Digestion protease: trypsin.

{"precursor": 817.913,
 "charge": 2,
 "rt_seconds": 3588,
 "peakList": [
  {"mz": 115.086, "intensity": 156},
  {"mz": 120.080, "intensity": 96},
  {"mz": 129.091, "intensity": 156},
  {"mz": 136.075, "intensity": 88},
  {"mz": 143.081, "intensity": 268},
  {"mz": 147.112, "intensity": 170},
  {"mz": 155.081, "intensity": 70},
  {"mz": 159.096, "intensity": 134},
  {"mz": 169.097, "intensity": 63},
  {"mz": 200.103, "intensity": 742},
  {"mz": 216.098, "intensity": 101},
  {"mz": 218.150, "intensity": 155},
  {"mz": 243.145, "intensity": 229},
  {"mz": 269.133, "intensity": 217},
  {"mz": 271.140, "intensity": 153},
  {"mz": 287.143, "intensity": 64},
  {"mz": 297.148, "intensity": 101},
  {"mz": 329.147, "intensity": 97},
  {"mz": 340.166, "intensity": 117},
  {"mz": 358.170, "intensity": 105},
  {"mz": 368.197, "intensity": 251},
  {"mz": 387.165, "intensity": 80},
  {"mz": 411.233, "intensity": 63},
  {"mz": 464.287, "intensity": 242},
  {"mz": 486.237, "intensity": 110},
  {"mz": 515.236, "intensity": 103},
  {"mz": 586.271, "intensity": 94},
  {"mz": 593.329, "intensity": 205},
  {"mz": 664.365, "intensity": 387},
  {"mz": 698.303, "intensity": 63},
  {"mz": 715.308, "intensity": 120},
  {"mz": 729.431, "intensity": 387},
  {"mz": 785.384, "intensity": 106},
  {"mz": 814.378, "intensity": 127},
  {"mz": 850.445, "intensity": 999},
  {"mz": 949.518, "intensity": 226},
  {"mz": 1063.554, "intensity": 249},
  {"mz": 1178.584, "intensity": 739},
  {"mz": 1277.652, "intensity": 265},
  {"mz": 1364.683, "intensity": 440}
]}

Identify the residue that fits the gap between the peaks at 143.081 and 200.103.
A difference of 57.022 is observed; it matches glycine (G), residue mass 57.021.

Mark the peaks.
115.086 a2+; 120.080 Imm-F; 143.081 b2+; 147.112 y1+; 200.103 b3+; 216.098 int. GAS; 218.150 y2+; 243.145 a4+; 271.140 b4+; 329.147 int. VDN; 340.166 b5-H2O+; 358.170 b5+; 387.165 int. WAE; 464.287 y4+; 486.237 int. VWAE; 593.329 y5+; 664.365 y6+; 785.384 b9+; 850.445 y7+; 949.518 y8+; 1063.554 y9+; 1178.584 y10+; 1277.652 y11+; 1364.683 y12+

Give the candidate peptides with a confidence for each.
AAGASVDNVWAEVFAK (confident, 99%)

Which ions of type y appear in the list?
y1, y2, y4, y5, y6, y7, y8, y9, y10, y11 and y12.

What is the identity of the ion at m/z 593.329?
The ion y5+ gives the peak at m/z 593.329; it corresponds to the last 5 residues (EVFAK), charge 1+.

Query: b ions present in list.
b2, b3, b4, b5 and b9.